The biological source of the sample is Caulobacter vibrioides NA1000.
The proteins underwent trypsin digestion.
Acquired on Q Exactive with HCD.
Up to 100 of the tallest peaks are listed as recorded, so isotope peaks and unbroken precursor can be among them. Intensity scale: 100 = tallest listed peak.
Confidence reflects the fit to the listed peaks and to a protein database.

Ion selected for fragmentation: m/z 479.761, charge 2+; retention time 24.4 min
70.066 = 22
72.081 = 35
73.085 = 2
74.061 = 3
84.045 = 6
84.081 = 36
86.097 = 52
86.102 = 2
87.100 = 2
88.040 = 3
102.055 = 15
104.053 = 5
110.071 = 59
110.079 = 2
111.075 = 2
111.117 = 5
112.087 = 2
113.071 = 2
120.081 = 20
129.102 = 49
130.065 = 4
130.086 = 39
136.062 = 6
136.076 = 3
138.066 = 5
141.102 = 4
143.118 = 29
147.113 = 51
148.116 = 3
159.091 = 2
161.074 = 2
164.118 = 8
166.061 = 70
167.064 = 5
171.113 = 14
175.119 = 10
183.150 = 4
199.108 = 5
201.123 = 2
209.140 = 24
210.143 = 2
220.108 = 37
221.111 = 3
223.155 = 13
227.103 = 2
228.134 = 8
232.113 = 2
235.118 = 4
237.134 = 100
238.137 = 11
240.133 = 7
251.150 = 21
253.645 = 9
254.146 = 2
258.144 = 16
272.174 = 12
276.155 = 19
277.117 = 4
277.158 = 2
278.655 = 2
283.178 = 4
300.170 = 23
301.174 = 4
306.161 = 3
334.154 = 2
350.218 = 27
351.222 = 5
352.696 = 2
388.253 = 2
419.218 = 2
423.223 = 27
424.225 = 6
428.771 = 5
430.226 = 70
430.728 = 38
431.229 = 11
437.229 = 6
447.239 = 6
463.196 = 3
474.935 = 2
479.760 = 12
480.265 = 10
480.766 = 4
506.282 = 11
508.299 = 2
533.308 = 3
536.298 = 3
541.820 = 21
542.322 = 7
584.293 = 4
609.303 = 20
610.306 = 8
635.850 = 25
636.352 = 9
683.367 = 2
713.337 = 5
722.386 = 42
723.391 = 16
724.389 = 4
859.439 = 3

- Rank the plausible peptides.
  1. VHLWFEK 99%

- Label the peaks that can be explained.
  72.081 Imm-V; 73.085 Imm-V iso1; 84.045 Imm-E-H2O; 84.081 Imm-K-NH3; 86.097 Imm-L/I; 87.100 Imm-L/I iso1; 102.055 Imm-E; 110.071 Imm-H; 111.075 Imm-H iso1; 120.081 Imm-F; 129.102 y1-H2O; 130.086 y1-NH3; 147.113 y1; 148.116 y1 iso1; 159.091 Imm-W; 209.140 a2; 210.143 a2 iso1; 223.155 int HL-CO; 237.134 b2; 238.137 b2 iso1; 251.150 int HL; 258.144 y2-H2O; 272.174 int LW-CO; 276.155 y2; 277.117 int FE; 277.158 y2 iso1; 300.170 int LW; 301.174 int LW iso1; 306.161 int WF-CO; 334.154 int WF; 350.218 b3; 351.222 b3 iso1; 423.223 y3; 424.225 y3 iso1; 430.226 y6++; 430.728 y6++ iso1; 431.229 y6++ iso2; 437.229 int HLW; 447.239 int LWF; 463.196 int WFE; 479.760 parent++; 480.265 parent++ iso1; 480.766 parent++ iso2; 508.299 a4; 536.298 b4; 584.293 int HLWF; 609.303 y4; 610.306 y4 iso1; 683.367 b5; 722.386 y5; 723.391 y5 iso1; 724.389 y5 iso2; 859.439 y6

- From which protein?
  Nucleotidyltransferase family protein (CCNA_03330, A0A0H3CBB4), residues 103 to 109.

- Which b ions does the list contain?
  b2, b3, b4 and b5.

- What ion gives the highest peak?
  The m/z 237.134 peak is b2, meaning the first 2 residues (VH), charge 1+.